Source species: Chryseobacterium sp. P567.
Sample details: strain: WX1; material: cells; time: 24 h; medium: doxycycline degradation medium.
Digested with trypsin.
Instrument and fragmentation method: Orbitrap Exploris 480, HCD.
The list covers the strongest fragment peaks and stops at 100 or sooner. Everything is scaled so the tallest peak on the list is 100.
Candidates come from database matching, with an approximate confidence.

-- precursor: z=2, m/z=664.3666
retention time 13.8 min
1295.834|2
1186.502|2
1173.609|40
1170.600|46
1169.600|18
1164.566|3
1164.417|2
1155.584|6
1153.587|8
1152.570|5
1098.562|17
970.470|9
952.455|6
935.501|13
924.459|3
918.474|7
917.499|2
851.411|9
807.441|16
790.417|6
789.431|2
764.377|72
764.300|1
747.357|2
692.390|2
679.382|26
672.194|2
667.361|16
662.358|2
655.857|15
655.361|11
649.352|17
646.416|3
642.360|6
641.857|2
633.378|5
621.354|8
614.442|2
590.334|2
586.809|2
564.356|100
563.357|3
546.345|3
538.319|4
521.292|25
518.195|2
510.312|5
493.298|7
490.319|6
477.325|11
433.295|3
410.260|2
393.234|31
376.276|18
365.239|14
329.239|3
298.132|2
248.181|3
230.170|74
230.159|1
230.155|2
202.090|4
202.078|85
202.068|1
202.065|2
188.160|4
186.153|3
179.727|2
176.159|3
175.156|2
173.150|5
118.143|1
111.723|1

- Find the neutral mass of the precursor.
  Result 1326.719 Da; calc: (m/z − 1.00728) × 2.

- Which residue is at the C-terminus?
  K = lysine.

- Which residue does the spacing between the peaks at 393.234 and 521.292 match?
  The two peaks differ by 128.058; this matches glutamine (Q), residue mass 128.059.

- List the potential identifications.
  (+229.16)-YQQN(+0.98)STK(+229.16) (99%)

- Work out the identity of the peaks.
  376.28: y1 | 477.33: y2 | 564.36: y3 | 679.38: y4 | 807.44: y5 | 935.50: y6 | 393.23: b1 | 521.29: b2 | 649.35: b3 | 764.38: b4 | 851.41: b5 | 952.46: b6 | 546.35: y3-H2O | 662.36: y4-NH3 | 789.43: y5-H2O | 790.42: y5-NH3 | 918.47: y6-NH3 | 747.36: b4-NH3 | 365.24: a1 | 493.30: a2 | 621.35: a3 | 924.46: a6 | 655.36: parent-H2O^2 | 655.86: parent-NH3^2 | 230.17: tag ion

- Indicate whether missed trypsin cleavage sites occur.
  There are none.

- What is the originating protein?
  Glutathione hydrolase proenzyme (ggt, A0AAD0YZQ9, Chryseobacterium indologenes), residues 298 to 304 (shared; other genes: 1).

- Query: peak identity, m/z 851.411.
  The identity of the m/z 851.411 peak is b5: the first 5 residues (YQQNS), charge 1+.

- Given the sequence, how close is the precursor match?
  Computed m/z 664.3665, giving +0.1 ppm error.